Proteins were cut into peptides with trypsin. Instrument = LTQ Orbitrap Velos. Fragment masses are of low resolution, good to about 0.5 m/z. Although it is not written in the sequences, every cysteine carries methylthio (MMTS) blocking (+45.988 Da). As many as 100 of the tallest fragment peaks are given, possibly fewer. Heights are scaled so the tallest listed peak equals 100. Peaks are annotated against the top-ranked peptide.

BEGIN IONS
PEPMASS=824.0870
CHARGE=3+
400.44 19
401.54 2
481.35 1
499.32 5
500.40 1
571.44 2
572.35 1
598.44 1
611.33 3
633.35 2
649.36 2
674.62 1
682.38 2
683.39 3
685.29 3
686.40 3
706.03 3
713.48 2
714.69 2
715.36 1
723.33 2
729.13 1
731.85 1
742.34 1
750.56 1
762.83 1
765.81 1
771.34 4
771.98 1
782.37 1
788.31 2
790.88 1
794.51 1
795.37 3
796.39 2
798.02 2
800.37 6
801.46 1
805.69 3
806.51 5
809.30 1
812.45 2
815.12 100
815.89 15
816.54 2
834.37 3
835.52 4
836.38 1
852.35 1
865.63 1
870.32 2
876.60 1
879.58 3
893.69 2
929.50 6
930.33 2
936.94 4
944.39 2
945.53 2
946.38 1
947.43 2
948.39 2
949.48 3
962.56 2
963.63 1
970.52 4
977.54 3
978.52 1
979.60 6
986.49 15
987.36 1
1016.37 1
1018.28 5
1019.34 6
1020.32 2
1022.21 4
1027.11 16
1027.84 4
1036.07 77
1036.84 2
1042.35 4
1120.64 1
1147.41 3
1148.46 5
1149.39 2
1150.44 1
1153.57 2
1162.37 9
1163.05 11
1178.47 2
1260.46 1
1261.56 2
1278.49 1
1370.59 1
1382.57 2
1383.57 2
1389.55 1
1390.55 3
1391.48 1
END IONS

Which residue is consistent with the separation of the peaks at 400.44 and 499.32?
The residue matching the gap of 98.88 is valine (V), residue mass 99.07.

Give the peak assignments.
400.44	y4
499.32	y5 +V
713.48	y7 +DV
800.37	y8 +S
929.50	y9 +E
771.34	b14^2+
879.58	b16^2+ +ES
936.94	b17^2+ +D
986.49	b18^2+ +V
1036.07	b19^2+ +V
1163.05	b22^2+ +PGV
1027.11	b19-18^2+
401.54	y4 isotope
500.40	y5 isotope
801.46	y8 isotope
930.33	y9 isotope

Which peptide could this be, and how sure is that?
#1 ALHGESNVQEISYIESDVVPGVK | 99%

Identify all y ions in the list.
y4, y5, y7, y8 and y9.

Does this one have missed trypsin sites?
No missed sites.

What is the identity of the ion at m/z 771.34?
What appears at m/z 771.34 is b14^2+, namely the first 14 residues (ALHGESNVQEISYI), charge 2+.

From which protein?
Malate dehydrogenase (BEMITA_LOCUS7551, A0A7S5HG64), residues 269 to 291.